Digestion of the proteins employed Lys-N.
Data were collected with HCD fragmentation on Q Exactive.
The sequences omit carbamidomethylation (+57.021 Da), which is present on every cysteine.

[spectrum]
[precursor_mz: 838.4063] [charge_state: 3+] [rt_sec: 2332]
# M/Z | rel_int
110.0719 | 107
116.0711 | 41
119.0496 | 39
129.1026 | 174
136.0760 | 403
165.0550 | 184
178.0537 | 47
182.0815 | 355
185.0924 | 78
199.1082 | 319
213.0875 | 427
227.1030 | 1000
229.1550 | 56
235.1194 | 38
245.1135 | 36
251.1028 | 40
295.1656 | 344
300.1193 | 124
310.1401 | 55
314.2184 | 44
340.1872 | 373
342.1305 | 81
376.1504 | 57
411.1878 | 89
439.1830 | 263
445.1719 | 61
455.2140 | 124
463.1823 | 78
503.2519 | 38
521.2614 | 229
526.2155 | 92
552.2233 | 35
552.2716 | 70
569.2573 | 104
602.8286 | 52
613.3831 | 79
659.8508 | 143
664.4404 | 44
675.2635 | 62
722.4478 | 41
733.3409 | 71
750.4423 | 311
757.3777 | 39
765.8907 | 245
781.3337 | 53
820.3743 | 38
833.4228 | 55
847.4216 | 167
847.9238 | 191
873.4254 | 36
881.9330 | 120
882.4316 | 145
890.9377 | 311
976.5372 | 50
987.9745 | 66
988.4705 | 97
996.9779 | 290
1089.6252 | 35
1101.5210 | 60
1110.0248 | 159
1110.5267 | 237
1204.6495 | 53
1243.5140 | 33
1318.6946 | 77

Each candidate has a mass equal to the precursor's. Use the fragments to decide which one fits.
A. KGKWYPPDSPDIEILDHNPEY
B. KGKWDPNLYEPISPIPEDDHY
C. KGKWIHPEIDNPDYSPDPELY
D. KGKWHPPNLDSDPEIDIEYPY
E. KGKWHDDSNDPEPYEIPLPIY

C, which is KGKWIHPEIDNPDYSPDPELY.

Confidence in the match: 0.99
Identified fragments: 227.1030 [internal PE] | 213.0875 [internal PD] | 136.0760 [imm Y] | 340.1872 [internal PEI] | 182.0815 [y1] | 295.1656 [y2] | 199.1082 [internal PE-CO] | 750.4423 [b6] | 890.9377 [b15 2+] | 996.9779 [b17 2+] | 439.1830 [internal PDPE] | 765.8907 [b13 2+] | 1110.5267 [b19 2+ iso1] | 521.2614 [y4] | 847.9238 [b14 2+ iso1] | 847.4216 [b14 2+] | 1110.0248 [b19 2+] | 882.4316 [b15-NH3 2+] | 659.8508 [b11 2+] | 300.1193 [internal SPD] | 455.2140 [internal PEID] | 881.9330 [b15-H2O 2+] | 110.0719 [imm H] | 569.2573 [internal PEIDN] | 988.4705 [b17-NH3 2+] | 342.1305 [internal DPE] | 613.3831 [b5] | 185.0924 [internal SP] | 463.1823 [internal PDYS] | 1318.6946 [b11] | 733.3409 [y6] | 552.2716 [internal PDPEL] | 987.9745 [b17-H2O 2+] | 675.2635 [internal PDYSPD] | 1101.5210 [b19-NH3 2+] | 376.1504 [internal PDY] | 310.1401 [internal PDP] | 1204.6495 [b10] | 602.8286 [b10 2+] | 976.5372 [b8] | 314.2184 [b3] | 722.4478 [a6] | 251.1028 [internal YS] | 757.3777 [b13-NH3 2+] | 235.1194 [internal HP] | 820.3743 [y7] | 503.2519 [y4-H2O] | 1089.6252 [b9]